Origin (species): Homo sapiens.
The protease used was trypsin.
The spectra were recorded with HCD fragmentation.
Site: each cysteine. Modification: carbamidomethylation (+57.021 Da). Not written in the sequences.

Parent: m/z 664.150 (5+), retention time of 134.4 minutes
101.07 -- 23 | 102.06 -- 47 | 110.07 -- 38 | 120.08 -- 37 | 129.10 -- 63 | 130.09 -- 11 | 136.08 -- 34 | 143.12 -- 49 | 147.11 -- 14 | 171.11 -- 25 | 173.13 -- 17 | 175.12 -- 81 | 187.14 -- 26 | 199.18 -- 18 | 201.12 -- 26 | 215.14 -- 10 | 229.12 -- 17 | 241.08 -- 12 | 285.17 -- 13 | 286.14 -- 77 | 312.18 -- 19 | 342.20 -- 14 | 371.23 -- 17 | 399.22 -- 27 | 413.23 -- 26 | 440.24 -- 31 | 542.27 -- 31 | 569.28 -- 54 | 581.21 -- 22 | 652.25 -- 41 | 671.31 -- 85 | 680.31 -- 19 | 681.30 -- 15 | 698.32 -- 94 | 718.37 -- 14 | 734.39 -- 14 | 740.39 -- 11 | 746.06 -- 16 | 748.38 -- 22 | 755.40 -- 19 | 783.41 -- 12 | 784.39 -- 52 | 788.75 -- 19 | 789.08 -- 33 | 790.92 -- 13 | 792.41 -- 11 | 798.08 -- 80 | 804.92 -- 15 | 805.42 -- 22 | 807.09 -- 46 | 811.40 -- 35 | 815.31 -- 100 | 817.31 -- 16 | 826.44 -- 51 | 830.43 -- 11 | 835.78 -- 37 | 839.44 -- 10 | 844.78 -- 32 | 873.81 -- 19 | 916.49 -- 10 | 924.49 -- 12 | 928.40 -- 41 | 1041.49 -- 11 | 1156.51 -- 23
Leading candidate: RQQEELLAEENQRLREQLQLLEEQHR selected as M+1
ID confidence: 90%
Modifications: none
Chemical formula: C138H231N47O48
Monoisotopic mass: 3314.7080 Da
Explained intensity: 46%
Bonds covered: 15 of 25
Protein's organism: Homo sapiens
Precursor neutral mass: 3315.714 Da (M+1 peak)
Stretches of unproven order: R1-Q2, Q3-E4, E10-L18
Peaks accounted for:
y1 175.12
y2 312.18
y3 440.24
y4 569.28
y5 698.32
y6 811.40
y7 924.49
y17+++ 740.39
y18+++ 783.41
y19+++ 807.09
y20+++ 844.78
b2 285.17
b4 542.27
b5 671.31
b6 784.39
b18+++ 755.40
b19+++ 798.08
b20+++ 835.78
b22+++ 916.49
y5-H2O 680.31
y5-NH3 681.30
Q immonium 101.07
E immonium 102.06
H immonium 110.07